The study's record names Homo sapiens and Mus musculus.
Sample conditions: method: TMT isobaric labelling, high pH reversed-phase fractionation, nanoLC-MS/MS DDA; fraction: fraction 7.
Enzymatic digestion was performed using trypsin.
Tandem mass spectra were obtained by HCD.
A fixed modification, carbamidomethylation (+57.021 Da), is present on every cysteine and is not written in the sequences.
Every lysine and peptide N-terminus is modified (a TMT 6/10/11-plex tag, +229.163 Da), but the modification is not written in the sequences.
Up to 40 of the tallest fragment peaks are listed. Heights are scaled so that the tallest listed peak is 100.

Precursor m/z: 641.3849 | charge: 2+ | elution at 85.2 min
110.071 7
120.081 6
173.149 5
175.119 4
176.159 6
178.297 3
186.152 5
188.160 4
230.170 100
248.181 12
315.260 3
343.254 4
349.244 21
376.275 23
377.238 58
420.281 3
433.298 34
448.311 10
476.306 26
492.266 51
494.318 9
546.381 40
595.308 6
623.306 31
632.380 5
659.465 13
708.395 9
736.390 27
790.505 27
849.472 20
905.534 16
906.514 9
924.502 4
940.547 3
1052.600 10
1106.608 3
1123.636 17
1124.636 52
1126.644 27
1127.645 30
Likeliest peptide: FDMILGK
Posterior probability: 0.99
Modifications: only the fixed ones
Elemental formula: C54[13C]8H102N10[15N]2O14S
Matched intensity: 65%
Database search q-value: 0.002
Fragment assignments: 230.170 whole tag | 377.238 b1 | 492.266 b2 | 546.381 y3 | 433.298 y2 | 623.306 b3 | 790.505 y5 | 736.390 b4 | 376.275 y1 | 349.244 a1 | 849.472 b5 | 905.534 y6 | 659.465 y4 | 708.395 a4 | 595.308 a3 | 120.081 immonium F | 632.380 precursor-H2O 2+